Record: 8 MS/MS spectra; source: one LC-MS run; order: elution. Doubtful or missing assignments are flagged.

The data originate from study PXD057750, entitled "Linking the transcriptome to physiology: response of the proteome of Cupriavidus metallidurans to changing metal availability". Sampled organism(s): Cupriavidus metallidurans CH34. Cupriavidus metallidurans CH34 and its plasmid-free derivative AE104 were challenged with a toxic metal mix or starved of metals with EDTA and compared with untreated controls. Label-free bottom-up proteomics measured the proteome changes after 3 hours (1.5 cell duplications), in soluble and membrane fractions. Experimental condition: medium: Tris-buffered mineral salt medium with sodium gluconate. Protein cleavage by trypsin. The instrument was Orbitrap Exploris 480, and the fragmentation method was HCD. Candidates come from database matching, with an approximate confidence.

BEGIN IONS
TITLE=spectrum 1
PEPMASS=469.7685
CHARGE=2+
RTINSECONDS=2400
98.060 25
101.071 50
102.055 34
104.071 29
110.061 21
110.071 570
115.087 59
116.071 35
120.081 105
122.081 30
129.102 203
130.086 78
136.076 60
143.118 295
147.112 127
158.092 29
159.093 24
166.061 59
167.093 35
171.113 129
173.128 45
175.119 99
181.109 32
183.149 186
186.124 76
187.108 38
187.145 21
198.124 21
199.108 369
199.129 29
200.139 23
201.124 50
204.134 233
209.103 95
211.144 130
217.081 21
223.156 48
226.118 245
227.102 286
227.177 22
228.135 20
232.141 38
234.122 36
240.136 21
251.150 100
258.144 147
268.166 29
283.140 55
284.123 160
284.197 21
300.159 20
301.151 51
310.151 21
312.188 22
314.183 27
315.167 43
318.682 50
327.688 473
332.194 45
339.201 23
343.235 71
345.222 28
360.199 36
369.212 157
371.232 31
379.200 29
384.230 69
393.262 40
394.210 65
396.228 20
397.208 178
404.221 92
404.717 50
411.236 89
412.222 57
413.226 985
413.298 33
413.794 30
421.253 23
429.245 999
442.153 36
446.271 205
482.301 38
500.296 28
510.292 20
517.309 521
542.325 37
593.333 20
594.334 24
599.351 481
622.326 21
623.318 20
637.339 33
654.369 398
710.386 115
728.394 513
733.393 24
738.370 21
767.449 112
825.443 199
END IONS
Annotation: 101.071 [Q immonium] | 102.055 [E immonium] | 129.102 [y1-H2O] | 130.086 [y1-NH3] | 143.118 [GL-CO internal] | 147.112 [y1] | 171.113 [GL internal] | 183.149 [a2] | 186.124 [y2-H2O] | 187.108 [y2-NH3] | 198.124 [PQ-CO internal] | 199.108 [PE-CO internal] | 204.134 [y2] | 211.144 [b2] | 226.118 [PQ internal] | 227.102 [PE internal] | 268.166 [GLP internal] | 283.140 [PQG internal] | 284.123 [PEG internal] | 312.188 [a3] | 314.183 [y3-H2O] | 315.167 [y3-NH3] | 332.194 [y3] | 339.201 [LPQ internal] | 369.212 [a4] | 379.200 [b4-H2O] | 397.208 [b4] | 404.221 [y8-H2O^2] | 404.717 [y8-NH3^2] | 411.236 [y4-H2O] | 412.222 [y4-NH3] | 413.226 [y8^2] | 429.245 [y4] | 482.301 [a5] | 510.292 [b5] | 542.325 [y5] | 599.351 [y6] | 710.386 [y7-H2O] | 728.394 [y7] | 825.443 [y8]
Candidate: LPEGLPQGK [confident]
Chemical formula: C42H71N11O13; Monoisotopic mass: 937.5233 Da; Error: -0.9 ppm; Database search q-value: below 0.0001; Taxon: Cupriavidus metallidurans

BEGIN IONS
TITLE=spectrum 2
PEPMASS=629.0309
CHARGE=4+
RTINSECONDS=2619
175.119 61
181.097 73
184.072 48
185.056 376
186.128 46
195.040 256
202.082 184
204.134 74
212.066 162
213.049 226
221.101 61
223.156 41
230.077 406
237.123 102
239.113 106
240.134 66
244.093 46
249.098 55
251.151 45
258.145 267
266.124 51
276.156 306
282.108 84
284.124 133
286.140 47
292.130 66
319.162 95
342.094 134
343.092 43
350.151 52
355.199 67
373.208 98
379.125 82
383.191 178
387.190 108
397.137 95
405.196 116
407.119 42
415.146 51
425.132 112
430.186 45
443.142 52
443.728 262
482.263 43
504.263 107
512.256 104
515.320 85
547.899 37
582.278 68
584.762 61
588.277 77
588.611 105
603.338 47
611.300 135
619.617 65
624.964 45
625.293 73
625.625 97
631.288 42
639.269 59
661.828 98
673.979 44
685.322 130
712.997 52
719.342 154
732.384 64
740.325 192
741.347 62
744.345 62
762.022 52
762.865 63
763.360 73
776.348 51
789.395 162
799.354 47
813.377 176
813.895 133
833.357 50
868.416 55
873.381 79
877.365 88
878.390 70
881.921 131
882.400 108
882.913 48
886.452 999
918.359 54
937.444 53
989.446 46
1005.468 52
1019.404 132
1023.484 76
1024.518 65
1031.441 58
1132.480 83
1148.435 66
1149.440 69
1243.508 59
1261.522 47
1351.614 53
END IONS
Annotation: 202.082 [a2] | 212.066 [b2-H2O] | 213.049 [b2-NH3] | 221.101 [HT-H2O internal] | 223.156 [IH-CO internal] | 230.077 [b2] | 239.113 [HT internal] | 244.093 [NE internal] | 251.151 [IH internal] | 258.145 [y2-H2O] | 266.124 [QH internal] | 276.156 [y2] | 284.124 [PGE internal] | 286.140 [GEV internal] | 292.130 [YQ internal] | 342.094 [b3-NH3] | 383.191 [PGEV internal] | 387.190 [y3-H2O] | 405.196 [y3] | 443.142 [b4-NH3] | 443.728 [y8^2] | 482.263 [PGEVV internal] | 504.263 [y4] | 512.256 [y9^2] | 588.277 [y16^3] | 588.611 [y16^3 M+1] | 603.338 [y5] | 611.300 [PGEVVE internal] | 661.828 [y12^2] | 685.322 [y18^3] | 719.342 [y13^2] | 732.384 [y6] | 762.022 [y20^3] | 762.865 [y14^2] | 789.395 [y7] | 813.377 [y15^2] | 881.921 [y16^2] | 886.452 [y8] | 937.444 [y17-NH3^2]
Candidate: DNETYQHTSDGEIHPGEVVEEK [confident]
Chemical formula: C105H157N29O43; Monoisotopic mass: 2512.0990 Da; Error: -1.8 ppm; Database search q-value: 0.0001; Taxon: Cupriavidus metallidurans

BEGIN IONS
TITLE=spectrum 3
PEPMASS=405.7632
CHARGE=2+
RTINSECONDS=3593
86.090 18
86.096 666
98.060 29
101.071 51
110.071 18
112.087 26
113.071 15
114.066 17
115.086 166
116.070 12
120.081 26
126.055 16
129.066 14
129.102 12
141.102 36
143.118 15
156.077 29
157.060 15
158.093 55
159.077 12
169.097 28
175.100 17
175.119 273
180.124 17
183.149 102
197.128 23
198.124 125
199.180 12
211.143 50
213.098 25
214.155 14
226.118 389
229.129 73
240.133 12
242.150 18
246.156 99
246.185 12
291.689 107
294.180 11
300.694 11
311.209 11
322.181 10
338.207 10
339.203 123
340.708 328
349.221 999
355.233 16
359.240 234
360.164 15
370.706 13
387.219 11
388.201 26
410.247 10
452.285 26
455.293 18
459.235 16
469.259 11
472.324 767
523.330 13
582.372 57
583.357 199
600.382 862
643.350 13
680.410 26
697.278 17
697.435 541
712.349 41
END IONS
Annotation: 86.096 [L/I immonium] | 101.071 [Q immonium] | 112.087 [R-NH3 immonium] | 158.093 [y1-NH3] | 175.119 [y1] | 183.149 [a2] | 198.124 [PQ-CO internal] | 211.143 [b2] | 214.155 [QL-CO internal] | 226.118 [PQ internal] | 229.129 [y2-NH3] | 242.150 [QL internal] | 246.156 [y2] | 300.694 [y5^2] | 311.209 [a3] | 339.203 [b3] | 340.708 [y6-NH3^2] | 349.221 [y6^2] | 355.233 [QLL internal] | 359.240 [y3] | 452.285 [b4] | 455.293 [y4-NH3] | 472.324 [y4] | 583.357 [y5-NH3] | 600.382 [y5] | 680.410 [y6-NH3] | 697.435 [y6]
Candidate: IPQLLAR [confident]
Chemical formula: C37H67N11O9; Monoisotopic mass: 809.5123 Da; Error: -0.6 ppm; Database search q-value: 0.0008; Taxon: Cupriavidus metallidurans

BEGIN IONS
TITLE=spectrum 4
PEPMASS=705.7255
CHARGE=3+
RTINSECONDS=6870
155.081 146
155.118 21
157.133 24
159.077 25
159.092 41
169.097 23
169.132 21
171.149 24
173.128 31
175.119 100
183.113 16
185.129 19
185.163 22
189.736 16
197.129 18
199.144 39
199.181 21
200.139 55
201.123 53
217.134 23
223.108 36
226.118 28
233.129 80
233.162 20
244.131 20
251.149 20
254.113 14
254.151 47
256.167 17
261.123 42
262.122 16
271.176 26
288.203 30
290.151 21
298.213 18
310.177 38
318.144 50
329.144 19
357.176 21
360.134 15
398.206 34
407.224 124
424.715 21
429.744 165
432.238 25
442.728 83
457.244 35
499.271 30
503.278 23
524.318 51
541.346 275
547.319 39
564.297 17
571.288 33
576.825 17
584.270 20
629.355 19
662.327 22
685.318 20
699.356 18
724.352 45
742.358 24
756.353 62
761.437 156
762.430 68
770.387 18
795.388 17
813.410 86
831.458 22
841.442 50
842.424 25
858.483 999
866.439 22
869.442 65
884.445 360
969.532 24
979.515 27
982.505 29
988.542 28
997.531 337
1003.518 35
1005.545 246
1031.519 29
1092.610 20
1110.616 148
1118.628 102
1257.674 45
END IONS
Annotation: 155.081 [PG internal] | 157.133 [AL-CO internal] | 175.119 [y1] | 185.129 [AL internal] | 226.118 [TAA-H2O internal] | 233.129 [YP-CO internal] | 244.131 [TAA internal] | 254.151 [PGV internal] | 256.167 [AAL internal] | 261.123 [YP internal] | 271.176 [y5^2] | 288.203 [y2] | 298.213 [ALL internal] | 318.144 [PGY internal] | 329.144 [PGSS internal] | 357.176 [PSTA internal] | 398.206 [b9-H2O^2] | 429.744 [y8^2] | 442.728 [b10^2] | 457.244 [b5] | 499.271 [b11^2] | 503.278 [y9^2] | 524.318 [y5-NH3] | 541.346 [y5] | 571.288 [PGYPGV internal] | 629.355 [b13^2] | 724.352 [b8-H2O] | 761.437 [y7] | 795.388 [b9-H2O] | 813.410 [b9] | 841.442 [y8-NH3] | 858.483 [y8] | 866.439 [b10-H2O] | 884.445 [b10] | 969.532 [a11] | 979.515 [b11-H2O] | 997.531 [b11] | 1005.545 [y9] | 1092.610 [b12-H2O] | 1110.616 [b12] | 1118.628 [y10] | 1257.674 [b13]
Candidate: KPGSSPSTAALLFPGYPGVLR [confident]
Chemical formula: C98H155N25O27; Monoisotopic mass: 2114.1524 Da; Error: +1.1 ppm; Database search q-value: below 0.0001; Taxon: Cupriavidus metallidurans

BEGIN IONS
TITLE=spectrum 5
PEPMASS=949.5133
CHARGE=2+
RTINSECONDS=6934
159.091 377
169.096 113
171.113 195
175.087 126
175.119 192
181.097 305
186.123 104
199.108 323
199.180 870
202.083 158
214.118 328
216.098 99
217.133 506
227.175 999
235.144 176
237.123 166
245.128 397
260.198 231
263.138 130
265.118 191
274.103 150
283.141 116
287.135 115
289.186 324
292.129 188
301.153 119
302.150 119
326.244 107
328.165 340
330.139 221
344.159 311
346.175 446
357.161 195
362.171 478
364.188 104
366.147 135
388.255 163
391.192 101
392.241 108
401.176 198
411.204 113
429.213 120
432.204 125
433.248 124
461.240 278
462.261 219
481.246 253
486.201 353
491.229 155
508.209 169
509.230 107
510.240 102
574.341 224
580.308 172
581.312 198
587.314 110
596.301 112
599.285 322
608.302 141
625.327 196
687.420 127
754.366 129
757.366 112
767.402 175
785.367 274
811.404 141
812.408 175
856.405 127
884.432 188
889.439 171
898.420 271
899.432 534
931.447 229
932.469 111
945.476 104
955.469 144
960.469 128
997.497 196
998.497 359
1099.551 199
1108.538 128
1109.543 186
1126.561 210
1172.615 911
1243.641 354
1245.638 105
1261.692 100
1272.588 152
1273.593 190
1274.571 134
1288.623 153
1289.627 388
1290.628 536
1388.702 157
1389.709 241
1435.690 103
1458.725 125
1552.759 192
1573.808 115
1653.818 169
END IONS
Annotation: 159.091 [W immonium] | 199.180 [a2] | 227.175 [b2] | 283.141 [VNS-H2O internal] | 287.135 [SQA internal] | 289.186 [y3] | 301.153 [VNS internal] | 326.244 [b3] | 330.139 [NSQ internal] | 357.161 [PMQ internal] | 388.255 [y4] | 401.176 [NSQA internal] | 411.204 [ELW-H2O internal] | 429.213 [ELW internal] | 486.201 [PMQE internal] | 574.341 [y5] | 599.285 [PMQEL internal] | 687.420 [y6] | 785.367 [PMQELW internal] | 1172.615 [y10] | 1243.641 [y11] | 1458.725 [y13] | 1653.818 [y15-H2O]
Candidate: IIVNSQAPMQELWVAAK [confident]
Chemical formula: C86H140N22O24S; Monoisotopic mass: 1897.0132 Da; Error: -0.6 ppm; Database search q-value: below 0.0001; Taxon: Cupriavidus metallidurans
Looks chimeric with: FPTYVYQVSGEYAMLK (2+, m/z 948.47): 245.128 [b2] | 260.198 [y2] | 346.175 [b3] | 811.404 [y7] | 899.432 [b7] | 997.497 [y9] | 998.497 [b8] | 1288.623 [y11]

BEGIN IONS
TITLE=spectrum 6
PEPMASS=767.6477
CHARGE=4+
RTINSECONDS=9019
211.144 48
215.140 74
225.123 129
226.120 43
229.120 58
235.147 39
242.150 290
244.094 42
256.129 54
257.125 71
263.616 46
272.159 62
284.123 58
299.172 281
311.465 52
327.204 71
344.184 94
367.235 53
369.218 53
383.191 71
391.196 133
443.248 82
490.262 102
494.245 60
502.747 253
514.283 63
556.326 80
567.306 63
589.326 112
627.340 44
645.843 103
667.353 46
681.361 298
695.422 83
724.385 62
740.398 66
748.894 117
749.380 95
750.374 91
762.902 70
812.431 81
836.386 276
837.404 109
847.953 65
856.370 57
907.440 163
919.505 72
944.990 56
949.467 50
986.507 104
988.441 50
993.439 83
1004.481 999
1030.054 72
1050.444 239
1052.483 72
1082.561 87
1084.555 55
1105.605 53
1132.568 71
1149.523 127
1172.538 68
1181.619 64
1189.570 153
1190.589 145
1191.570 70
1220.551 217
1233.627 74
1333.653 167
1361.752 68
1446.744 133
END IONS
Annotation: 256.129 [PAS internal] | 257.125 [b3] | 391.196 [y3] | 490.262 [y4] | 502.747 [y9^2] | 589.326 [y5] | 645.843 [b13^2] | 681.361 [b14^2] | 762.902 [b15^2] | 812.431 [b16^2] | 836.386 [y7] | 847.953 [b17^2] | 907.440 [y8] | 1004.481 [y9] | 1172.538 [y11-NH3] | 1189.570 [y11] | 1190.589 [y23-NH3^2]
Candidate: AGQSVLDGIHLAQAYVAALGQPASC[+57.0215]VVSER [probable]
Chemical formula: C132H215N39O43S; Monoisotopic mass: 3066.5557 Da; Error: +2.0 ppm; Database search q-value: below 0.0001; Taxon: Cupriavidus metallidurans
Looks chimeric with: LQGITLEVIIAVGHTDSFGSDK (3+, m/z 767.41): 242.150 [b2] | 299.172 [b3] | 856.370 [y8] | 1050.444 [y10] | 1149.523 [y11] | 1220.551 [y12]

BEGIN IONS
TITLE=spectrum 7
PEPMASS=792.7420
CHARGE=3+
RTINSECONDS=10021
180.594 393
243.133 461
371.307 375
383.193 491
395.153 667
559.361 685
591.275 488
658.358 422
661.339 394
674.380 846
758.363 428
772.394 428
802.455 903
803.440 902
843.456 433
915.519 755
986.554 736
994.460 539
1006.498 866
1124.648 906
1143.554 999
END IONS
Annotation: 395.153 [b4-H2O] | 559.361 [y5] | 674.380 [y6] | 802.455 [y7] | 915.519 [y8] | 986.554 [y9]
Candidate: EPADITVFDMTGLALQDLTVAR [possible]

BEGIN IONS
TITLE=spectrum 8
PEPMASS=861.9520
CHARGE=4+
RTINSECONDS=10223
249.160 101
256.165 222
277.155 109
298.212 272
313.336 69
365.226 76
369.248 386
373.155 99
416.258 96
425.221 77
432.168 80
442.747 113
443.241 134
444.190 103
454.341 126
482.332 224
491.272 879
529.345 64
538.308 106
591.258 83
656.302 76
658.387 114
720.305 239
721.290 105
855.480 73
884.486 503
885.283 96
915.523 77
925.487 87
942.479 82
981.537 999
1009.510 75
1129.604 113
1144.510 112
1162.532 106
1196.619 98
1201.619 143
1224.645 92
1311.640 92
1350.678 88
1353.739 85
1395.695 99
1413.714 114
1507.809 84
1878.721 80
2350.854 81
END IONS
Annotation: 249.160 [LY-CO internal] | 256.165 [LAA internal] | 277.155 [LY internal] | 298.212 [b3] | 369.248 [b4] | 373.155 [PAGM[+15.9949] internal] | 416.258 [y4] | 432.168 [TDNT internal] | 442.747 [y8^2] | 444.190 [PAGM[+15.9949]A internal] | 454.341 [a5] | 482.332 [b5] | 491.272 [y9^2] | 529.345 [y5] | 591.258 [PAGM[+15.9949]AF internal] | 658.387 [y6] | 884.486 [y8] | 981.537 [y9] | 1196.619 [y11] | 1201.619 [b12] | 1311.640 [y12] | 1395.695 [y13-NH3]
Candidate: ILAALPAGM[+15.9949]AFEPLMTLYLTDNTPPEEIVAAR [probable]; ILAALPAGMAFEPLM[+15.9949]TLYLTDNTPPEEIVAAR [unlikely]
Chemical formula: C156H250N36O47S2; Monoisotopic mass: 3443.7721 Da; Error: +2.0 ppm; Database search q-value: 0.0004; Taxon: Cupriavidus metallidurans